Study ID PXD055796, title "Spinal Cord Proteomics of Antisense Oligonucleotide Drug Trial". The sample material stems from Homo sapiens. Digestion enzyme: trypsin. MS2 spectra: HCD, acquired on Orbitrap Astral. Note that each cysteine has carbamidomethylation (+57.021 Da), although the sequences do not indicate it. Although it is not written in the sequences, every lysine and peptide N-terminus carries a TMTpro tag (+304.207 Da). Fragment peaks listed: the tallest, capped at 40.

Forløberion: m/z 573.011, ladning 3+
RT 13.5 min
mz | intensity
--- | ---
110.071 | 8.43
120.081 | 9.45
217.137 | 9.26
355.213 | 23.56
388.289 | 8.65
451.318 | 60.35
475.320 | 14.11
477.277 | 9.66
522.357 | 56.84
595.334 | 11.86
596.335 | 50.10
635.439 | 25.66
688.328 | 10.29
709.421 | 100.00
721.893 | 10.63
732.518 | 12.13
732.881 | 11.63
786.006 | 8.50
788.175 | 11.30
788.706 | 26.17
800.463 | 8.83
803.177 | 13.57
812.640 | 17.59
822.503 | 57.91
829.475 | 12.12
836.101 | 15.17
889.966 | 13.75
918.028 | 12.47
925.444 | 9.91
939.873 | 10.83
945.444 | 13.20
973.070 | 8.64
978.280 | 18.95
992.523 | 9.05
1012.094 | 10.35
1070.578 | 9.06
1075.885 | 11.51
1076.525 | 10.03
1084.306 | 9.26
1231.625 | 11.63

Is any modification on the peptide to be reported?
No, none.

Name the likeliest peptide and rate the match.
GAYLLMELAK (confidence 0.99)

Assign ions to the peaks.
m/z 451.318: y1
m/z 522.357: y2
m/z 596.335: b3
m/z 635.439: y3
m/z 709.421: b4
m/z 822.503: b5

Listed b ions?
b3, b4 and b5.

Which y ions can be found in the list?
y1, y2 and y3.

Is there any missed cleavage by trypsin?
Zero.

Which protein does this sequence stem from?
Monoglyceride lipase (MGLL, Q99685), residues 246 to 255.